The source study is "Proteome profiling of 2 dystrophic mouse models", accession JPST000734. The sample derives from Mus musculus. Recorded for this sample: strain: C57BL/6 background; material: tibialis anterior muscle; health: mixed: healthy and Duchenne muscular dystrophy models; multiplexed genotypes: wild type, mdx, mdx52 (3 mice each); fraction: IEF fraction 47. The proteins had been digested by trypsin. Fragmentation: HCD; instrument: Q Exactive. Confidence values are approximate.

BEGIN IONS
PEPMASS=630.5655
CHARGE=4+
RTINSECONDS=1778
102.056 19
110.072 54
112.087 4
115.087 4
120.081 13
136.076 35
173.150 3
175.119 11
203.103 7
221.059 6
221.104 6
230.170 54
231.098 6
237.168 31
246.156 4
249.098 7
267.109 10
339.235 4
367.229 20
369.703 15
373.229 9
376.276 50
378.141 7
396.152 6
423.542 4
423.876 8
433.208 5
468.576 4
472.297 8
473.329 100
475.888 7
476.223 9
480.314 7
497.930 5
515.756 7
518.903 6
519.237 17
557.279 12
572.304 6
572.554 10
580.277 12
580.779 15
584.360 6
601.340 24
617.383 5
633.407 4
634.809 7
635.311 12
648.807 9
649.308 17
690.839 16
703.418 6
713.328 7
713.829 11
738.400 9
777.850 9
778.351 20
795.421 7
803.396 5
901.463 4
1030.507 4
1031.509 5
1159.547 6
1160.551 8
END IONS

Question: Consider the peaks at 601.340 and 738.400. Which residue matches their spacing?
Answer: The residue mass of histidine (H) is 137.059, which matches the gap of 137.060.

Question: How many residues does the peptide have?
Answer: Length: 16 residues.

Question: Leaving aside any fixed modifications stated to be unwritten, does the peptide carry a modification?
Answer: Yes, it carries a TMT 6/10/11-plex tag on the N-terminus, methylation on E1 and a TMT 6/10/11-plex tag on K16.

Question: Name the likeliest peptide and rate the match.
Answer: [+229.1629]-E[+14.0157]VEHYEEHEEYVTEPK[+229.1629]
Probability correct: 90%
Runners-up: none close

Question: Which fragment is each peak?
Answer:
mz,ion
102.056,immonium E
110.072,immonium H
136.076,immonium Y
203.103,TE-28 internal
230.170,intact tag
231.098,TE internal
237.168,y2(2+)
249.098,EH-18 internal
267.109,EH internal
369.703,b4(2+)
373.229,b1
376.276,y1
378.141,EEH-18 internal
396.152,EEH internal
472.297,b2
473.329,y2
475.888,b9(3+)
476.223,b9(3+)+i
515.756,b6(2+)
518.903,b10(3+)
580.277,b7(2+)
580.779,b7(2+)+i
584.360,y3-18
601.340,b3
648.807,b8(2+)
703.418,y4
713.328,b9(2+)
713.829,b9(2+)+i
738.400,b4
777.850,b10(2+)
901.463,b5
1030.507,b6
1159.547,b7
1160.551,b7+i

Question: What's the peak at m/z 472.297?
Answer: The signal at m/z 472.297 corresponds to b2, namely the first 2 residues (EV), charge 1+.